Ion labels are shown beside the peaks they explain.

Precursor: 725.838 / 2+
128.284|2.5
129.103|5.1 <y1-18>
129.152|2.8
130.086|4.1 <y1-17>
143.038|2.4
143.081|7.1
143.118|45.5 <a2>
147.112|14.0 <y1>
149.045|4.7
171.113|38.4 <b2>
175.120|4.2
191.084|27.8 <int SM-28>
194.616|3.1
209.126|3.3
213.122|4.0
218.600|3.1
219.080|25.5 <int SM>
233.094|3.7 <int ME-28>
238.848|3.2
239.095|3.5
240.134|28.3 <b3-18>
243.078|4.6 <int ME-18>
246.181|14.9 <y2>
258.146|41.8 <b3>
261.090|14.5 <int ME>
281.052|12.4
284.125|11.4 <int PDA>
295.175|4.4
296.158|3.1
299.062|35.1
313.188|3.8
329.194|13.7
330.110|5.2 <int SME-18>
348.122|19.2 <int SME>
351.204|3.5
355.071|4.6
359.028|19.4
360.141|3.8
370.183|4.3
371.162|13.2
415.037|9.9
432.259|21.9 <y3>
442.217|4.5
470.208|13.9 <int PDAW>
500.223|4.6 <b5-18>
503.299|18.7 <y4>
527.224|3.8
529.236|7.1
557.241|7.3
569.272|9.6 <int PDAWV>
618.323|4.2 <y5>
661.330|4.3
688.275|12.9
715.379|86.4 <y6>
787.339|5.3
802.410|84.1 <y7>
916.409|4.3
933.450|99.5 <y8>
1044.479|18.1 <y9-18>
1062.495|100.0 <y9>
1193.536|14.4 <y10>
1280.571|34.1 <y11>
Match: GLSMEMSPDAWVK
Chance of being right: 0.99
Competing matches: none close
PTMs: none
Elemental formula: C63H99N15O20S2
Cleavages seen: 11 of 12
Protein match: Zinc finger protein chinmo-like isoform X1 (LOC113493138, A0A7E5VES0)
Location: 130-142

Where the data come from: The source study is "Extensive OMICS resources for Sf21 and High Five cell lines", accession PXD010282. The study's record names Spodoptera frugiperda and Trichoplusia ni. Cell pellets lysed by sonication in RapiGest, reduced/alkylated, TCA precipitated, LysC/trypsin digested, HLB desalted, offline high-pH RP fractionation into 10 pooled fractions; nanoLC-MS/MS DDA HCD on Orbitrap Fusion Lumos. Experimental condition: strain: High Five; material: cells; extract: tryptic peptides, high pH reversed-phase prefractionated; method: MaxQuant Andromeda peak list, HCD FTMS. Protease: trypsin. Note that fragments of known charge are reported as if singly charged.